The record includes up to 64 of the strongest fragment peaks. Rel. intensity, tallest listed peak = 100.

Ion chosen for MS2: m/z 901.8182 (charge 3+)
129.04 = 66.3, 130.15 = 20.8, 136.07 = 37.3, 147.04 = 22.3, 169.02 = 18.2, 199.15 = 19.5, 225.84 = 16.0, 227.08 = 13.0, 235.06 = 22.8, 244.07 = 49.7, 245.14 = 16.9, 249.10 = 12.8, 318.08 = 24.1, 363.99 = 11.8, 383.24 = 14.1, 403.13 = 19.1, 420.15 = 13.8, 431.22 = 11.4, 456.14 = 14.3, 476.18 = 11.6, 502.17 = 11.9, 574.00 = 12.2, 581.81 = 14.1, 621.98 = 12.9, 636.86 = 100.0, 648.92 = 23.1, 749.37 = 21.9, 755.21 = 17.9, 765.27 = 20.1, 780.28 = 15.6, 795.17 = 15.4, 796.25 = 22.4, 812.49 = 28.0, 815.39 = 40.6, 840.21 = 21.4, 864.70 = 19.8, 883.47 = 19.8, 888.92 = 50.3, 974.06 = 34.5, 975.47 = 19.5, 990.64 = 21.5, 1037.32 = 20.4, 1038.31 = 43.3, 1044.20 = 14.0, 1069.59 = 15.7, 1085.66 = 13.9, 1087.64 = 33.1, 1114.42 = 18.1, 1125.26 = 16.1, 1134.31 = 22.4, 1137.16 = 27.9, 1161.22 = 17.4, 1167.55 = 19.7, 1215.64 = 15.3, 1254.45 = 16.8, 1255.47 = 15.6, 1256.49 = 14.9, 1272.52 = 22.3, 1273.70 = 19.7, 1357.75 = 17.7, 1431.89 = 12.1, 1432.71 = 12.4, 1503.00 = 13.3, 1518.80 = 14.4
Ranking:
  LFGLVVKDIEAMDPSILRGEQSTGK	99%
Modified residues: none
Chemical formula: C119H199N31O38S
Mass error: +0.5 ppm
Cleavages seen: 11 of 24
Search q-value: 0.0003
Residues whose order the peaks leave open: L1-F2, D8-E10, M12-D13, P14-I16, L17-G24
Ions assigned: y1-H2O = 129.04, y1 = 147.04, b3 = 318.08, a4 = 403.13, b4 = 431.22, y5-H2O or a5 = 502.17, y12++ = 636.86, y15++ = 795.17, y22+++ = 796.25, y23+++ = 815.39, y18++ = 974.06, y9 = 975.47, b18-H2O++ = 990.64, y19++ = 1038.31, y20++ = 1087.64, b10 = 1114.42, y21++ = 1137.16, b11-H2O = 1167.55, y12 = 1272.52, y12 M+1 = 1273.70, y14 = 1518.80

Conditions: The sample derives from Xenopus laevis. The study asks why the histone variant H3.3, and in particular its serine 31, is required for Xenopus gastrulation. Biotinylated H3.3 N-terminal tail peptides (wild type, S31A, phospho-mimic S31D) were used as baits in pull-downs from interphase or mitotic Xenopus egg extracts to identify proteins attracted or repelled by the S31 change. Conditions of this sample: material: egg extract; extract: biotinylated H3.3 N-terminal tail peptide pull-down, streptavidin beads. Digested with trypsin. Acquisition: HCD on Orbitrap Fusion. Expect fragment mass errors of up to 0.5 m/z.